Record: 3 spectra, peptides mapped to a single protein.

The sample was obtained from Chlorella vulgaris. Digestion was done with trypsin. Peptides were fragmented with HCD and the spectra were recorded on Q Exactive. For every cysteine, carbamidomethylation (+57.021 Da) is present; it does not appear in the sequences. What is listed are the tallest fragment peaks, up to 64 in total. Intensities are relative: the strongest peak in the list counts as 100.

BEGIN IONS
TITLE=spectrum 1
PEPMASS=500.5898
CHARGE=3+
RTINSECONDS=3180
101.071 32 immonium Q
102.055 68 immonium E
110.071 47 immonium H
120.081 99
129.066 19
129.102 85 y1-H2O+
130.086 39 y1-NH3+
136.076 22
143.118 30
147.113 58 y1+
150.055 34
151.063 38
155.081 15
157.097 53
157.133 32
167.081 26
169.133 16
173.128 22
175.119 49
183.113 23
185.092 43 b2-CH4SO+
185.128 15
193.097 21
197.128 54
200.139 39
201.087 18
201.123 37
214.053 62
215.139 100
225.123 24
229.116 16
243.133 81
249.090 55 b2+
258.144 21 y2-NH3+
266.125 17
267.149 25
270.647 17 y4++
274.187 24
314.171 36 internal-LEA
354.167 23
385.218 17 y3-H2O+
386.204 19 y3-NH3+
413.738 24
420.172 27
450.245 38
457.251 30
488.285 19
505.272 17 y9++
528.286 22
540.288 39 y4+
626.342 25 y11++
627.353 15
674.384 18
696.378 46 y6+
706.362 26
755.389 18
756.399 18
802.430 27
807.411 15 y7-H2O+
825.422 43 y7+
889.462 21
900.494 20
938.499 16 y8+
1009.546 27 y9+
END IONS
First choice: TM(+15.99)LEAIEGVHQQK (secure)

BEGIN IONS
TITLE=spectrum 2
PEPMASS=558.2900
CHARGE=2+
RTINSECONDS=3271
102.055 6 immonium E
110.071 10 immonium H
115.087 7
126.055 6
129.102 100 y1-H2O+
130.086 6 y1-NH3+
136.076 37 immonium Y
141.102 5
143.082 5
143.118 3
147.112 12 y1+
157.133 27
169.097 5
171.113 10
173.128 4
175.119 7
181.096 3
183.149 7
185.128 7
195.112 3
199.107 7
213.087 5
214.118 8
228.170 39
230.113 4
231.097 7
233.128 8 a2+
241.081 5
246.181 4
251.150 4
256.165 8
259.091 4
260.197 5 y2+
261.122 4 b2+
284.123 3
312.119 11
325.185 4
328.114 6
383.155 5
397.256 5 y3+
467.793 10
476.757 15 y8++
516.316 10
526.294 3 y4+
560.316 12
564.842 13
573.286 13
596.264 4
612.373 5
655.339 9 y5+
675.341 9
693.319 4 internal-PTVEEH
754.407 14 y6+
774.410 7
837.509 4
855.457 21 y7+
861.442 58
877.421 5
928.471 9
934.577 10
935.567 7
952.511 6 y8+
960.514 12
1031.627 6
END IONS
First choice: YPTVEEHLK (secure)

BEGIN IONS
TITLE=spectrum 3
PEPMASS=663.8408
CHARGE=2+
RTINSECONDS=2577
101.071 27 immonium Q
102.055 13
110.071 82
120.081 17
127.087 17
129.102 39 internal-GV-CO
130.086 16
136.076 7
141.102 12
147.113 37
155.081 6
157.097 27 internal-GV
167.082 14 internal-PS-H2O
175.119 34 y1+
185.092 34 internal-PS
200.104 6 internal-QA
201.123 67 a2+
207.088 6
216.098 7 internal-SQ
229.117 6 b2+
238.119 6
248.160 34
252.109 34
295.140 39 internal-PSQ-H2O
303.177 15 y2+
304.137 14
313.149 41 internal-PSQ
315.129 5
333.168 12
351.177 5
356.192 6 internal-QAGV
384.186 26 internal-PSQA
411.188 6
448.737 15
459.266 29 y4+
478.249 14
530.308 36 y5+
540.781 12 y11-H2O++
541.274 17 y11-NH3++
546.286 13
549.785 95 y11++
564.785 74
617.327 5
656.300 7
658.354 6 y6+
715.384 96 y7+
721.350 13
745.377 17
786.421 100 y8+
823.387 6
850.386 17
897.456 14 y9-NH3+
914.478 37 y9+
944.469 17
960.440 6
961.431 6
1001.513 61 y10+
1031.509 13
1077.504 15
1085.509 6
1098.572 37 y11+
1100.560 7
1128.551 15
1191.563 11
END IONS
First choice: DLPSQAGQAGVQR (secure)
Likely interfering peptide: HNVQEGWTETK (2+, m/z 664.81): y1+ 147.113, y2+ 248.160, b2+ 252.109, b3+ 351.177, y4+ 478.249, y6+ 721.350, y10+ 1191.563

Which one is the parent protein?
Uncharacterized protein (D9Q98_003956, A0A9D4YXY1).

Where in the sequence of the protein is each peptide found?
DLPSQAGQAGVQR (72-84), YPTVEEHLK (97-105), TMLEAIEGVHQQK (109-121).

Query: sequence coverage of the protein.
35 of 138 residues; coverage 25%.